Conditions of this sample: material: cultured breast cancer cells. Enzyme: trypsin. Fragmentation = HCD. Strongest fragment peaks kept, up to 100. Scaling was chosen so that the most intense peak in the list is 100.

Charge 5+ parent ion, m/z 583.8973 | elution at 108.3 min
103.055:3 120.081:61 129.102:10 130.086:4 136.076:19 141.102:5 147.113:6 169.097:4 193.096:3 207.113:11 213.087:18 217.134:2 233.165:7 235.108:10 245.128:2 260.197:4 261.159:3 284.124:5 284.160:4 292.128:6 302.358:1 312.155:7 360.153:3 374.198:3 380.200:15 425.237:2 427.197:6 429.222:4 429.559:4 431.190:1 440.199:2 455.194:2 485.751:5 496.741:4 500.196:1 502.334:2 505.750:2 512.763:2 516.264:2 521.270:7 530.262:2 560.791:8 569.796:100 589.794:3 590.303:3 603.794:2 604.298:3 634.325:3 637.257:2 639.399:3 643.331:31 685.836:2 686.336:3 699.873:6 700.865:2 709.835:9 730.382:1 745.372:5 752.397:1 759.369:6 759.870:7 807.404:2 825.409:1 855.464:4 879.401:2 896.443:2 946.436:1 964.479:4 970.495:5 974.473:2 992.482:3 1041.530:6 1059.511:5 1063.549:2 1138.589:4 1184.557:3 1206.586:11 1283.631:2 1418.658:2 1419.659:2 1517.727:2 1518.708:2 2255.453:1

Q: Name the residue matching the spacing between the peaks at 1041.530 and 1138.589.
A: The gap comes to 97.059. The residue that fits is proline (P), residue mass 97.053.

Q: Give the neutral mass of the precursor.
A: 2914.450 Da; that is (m/z − 1.00728) times 5.

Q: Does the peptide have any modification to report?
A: No, none to report.

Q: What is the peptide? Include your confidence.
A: YAGYSFEKLFPDVLFPADSEHNKLK, 99%

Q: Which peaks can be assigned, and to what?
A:
immonium F: 120.081
y1-H2O: 129.102
y1-NH3: 130.086
immonium Y: 136.076
internal PA-CO: 141.102
y1: 147.113
internal PA: 169.097
a2: 207.113
internal PD: 213.087
internal FP-CO: 217.134
internal LF-CO: 233.165
b2: 235.108
internal FP: 245.128
y2: 260.197
internal LF: 261.159
internal PAD: 284.124
b3: 292.128
internal PDV: 312.155
internal FPD: 360.153
y10^3: 380.200
internal PDVL: 425.237
a4: 427.197
y11^3: 429.222
y11^3 13C: 429.559
internal FPAD: 431.190
b4: 455.194
y8^2: 485.751
internal PADSE: 500.196
y4: 502.334
y9^2: 521.270
b9^2: 530.262
y10-H2O^2: 560.791
y10^2: 569.796
b10^2: 603.794
y11-H2O^2: 634.325
internal PADSEH: 637.257
y5: 639.399
y11^2: 643.331
y12^2: 699.873
b12^2: 709.835
b13^2: 759.369
b13^2 13C: 759.870
b14-NH3^2: 807.404
y7: 855.464
b8: 946.436
b17-H2O^2: 964.479
y8: 970.495
y9: 1041.530
b9: 1059.511
y10: 1138.589
b10: 1206.586
b12: 1418.658
b12 13C: 1419.659
b13: 1517.727

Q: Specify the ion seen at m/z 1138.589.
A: mz=1138.589; ion=y10; description=the last 10 residues (PADSEHNKLK), charge 1+

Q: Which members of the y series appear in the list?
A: y1, y2, y4, y5, y7, y8, y9, y10, y11 and y12.

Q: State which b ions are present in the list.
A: b2, b3, b4, b8, b9, b10, b12 and b13.